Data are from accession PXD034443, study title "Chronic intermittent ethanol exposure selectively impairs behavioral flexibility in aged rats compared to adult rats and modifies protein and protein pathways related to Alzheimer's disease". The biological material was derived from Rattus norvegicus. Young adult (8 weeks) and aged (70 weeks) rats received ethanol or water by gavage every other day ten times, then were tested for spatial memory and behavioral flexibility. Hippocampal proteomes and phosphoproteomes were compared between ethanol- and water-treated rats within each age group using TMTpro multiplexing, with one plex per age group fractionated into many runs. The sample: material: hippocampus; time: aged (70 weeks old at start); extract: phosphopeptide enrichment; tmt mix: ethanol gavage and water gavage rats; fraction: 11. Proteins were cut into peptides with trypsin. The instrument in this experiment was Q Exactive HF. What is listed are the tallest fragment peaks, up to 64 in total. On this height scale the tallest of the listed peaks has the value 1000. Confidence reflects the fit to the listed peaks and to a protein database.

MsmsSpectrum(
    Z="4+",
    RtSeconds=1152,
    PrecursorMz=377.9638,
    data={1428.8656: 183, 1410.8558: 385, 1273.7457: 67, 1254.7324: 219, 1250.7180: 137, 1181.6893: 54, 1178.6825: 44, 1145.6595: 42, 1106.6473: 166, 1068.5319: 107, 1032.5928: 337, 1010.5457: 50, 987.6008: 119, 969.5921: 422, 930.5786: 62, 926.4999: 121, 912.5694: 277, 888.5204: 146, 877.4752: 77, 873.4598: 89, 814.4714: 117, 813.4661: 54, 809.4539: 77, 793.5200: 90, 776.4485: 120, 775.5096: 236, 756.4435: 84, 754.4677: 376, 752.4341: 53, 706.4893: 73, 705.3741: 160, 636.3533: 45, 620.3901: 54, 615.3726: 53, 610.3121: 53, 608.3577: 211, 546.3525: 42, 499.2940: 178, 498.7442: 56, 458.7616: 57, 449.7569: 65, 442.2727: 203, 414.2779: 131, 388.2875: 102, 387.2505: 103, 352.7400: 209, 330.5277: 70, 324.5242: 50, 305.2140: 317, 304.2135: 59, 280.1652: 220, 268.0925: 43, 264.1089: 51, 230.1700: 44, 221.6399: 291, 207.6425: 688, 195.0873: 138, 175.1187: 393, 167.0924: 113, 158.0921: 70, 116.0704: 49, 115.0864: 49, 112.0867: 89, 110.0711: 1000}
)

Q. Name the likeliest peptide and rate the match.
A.
1. [+304.2071]-HGHS[+79.9663]VK[+304.2071]R [0.99]

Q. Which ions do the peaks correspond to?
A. 110.0711 immonium H, 969.5921 y6-H3PO4, 175.1187 y1, 305.2140 intact tag, 221.6399 b1 2+, 912.5694 y5-H3PO4, 775.5096 y4-H3PO4, 608.3577 a3, 442.2727 b1, 499.2940 b2, 705.3741 b4-H3PO4, 414.2779 a1, 112.0867 immonium R-NH3, 706.4893 y3, 158.0921 y1-NH3, 304.2135 y2 2+, 1010.5457 y5, 636.3533 b3

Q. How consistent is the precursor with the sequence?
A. Error -0.6 ppm vs. calculated m/z 377.9640.

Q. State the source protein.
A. Caskin-1 (Caskin1, Q8VHK2), residues 750 to 756.